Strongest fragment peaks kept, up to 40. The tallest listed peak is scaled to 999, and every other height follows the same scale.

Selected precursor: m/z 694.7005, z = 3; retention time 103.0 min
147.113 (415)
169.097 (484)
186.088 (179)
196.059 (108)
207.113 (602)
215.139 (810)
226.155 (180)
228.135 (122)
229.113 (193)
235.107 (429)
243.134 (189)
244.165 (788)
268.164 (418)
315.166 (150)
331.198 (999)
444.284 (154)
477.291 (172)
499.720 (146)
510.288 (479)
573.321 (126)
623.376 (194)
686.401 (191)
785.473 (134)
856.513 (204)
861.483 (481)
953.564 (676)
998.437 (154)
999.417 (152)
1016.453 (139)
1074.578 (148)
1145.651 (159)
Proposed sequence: YAVDNHTQSIPAVLEIPSK
Assignment confidence: 98%
Formula: C93H148N24O30; Calculated monoisotopic mass: 2081.0793 Da; Cleavages seen: 10 of 18; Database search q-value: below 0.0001; Protein match: Probable V-type proton ATPase subunit F (vha-9, Q23680); Organism: Caenorhabditis elegans; Measured neutral mass: 2081.080 Da
Peak labels: y1 at 147.113 | PA internal at 169.097 | a2 at 207.113 | LE-CO internal at 215.139 | b2 at 235.107 | LE internal at 243.134 | PAV internal at 268.164 | y3 at 331.198 | y4 at 444.284 | y9++ at 477.291 | b9-H2O++ at 499.720 | PAVLE internal at 510.288 | y5 at 573.321 | PAVLEI internal at 623.376 | y6 at 686.401 | y7 at 785.473 | y8 at 856.513 | y9 at 953.564 | b9-H2O at 998.437 | b9-NH3 at 999.417 | b9 at 1016.453

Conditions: The sample under study is from Caenorhabditis elegans. Recorded for this sample: material: whole animals, neuronal proteins labelled by TurboID; genotype: pan-neuronal pkc-1(A160E) gain of function; pan-neuronal TurboID; time: young adult; extract: streptavidin-enriched proteins, total peptides. Enzymatic digestion was performed using trypsin. Run on Q Exactive HF, fragmented with HCD.